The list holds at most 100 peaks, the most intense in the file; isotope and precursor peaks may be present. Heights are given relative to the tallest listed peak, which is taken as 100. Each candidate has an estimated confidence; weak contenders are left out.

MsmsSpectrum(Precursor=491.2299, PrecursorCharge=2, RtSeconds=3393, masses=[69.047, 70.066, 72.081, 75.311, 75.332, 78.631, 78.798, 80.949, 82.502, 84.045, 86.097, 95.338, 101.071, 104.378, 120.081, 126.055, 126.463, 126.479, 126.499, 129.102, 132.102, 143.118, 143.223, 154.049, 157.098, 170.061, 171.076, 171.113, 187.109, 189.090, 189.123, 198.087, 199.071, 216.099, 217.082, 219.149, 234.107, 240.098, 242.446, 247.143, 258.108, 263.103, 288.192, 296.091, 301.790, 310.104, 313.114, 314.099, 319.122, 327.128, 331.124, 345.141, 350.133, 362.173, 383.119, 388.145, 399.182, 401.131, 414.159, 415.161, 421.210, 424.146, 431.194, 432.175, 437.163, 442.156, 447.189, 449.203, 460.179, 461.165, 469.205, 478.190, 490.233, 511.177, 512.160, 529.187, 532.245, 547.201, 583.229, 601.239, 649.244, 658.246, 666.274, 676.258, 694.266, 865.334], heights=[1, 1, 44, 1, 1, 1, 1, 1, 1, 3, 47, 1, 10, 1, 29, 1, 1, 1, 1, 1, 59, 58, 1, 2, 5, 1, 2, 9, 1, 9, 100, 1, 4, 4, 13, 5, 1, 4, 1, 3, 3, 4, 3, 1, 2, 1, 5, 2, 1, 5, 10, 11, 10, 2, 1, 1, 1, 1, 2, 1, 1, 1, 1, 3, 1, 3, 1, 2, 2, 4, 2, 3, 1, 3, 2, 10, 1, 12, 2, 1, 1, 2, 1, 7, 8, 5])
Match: SEQSDFVGL
Match probability: 0.99
Monoisotopic mass: 980.4451 Da; Precursor error: +0.2 ppm; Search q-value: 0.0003; Protein's organism: Sordaria macrospora; Neutral mass: 980.445 Da; Specificity: one end was not made by the enzyme; Order taken from the database: S1-E2
Ion assignments:
y1 132.102
y2 189.123
y3 288.192
b2 217.082
b3 345.141
b4 432.175
b5 547.201
b6 694.266
y2-H2O 171.113
b2-H2O 199.071
b3-H2O 327.128
b4-H2O 414.159
b5-H2O 529.187
b6-H2O 676.258
a2 189.090
a6 666.274
int. VG-CO 129.102
int. VG 157.098
int. QS-H2O 198.087
int. QS 216.099
int. FV-CO 219.149
int. EQ-H2O 240.098
int. FV 247.143
int. EQ 258.108
int. DF 263.103
int. QSD-H2O 313.114
int. QSD 331.124
int. SDF 350.133
int. DFV 362.173
int. SDFV 449.203
int. QSDF 478.190
immonium V 72.081
immonium E-H2O 84.045
immonium L/I 86.097
immonium Q 101.071
immonium F 120.081
b4-H2O M+1 415.161

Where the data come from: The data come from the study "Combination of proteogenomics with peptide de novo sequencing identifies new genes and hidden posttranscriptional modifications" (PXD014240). Biological source: Sordaria macrospora. Recorded for this sample: strain: R19027 (wild type); genotype: wild type; genome: PRJNA391581; material: mycelium; time: 7 days; medium: BMM liquid medium; method: trypsin digestion, pH 8. Digestion: trypsin.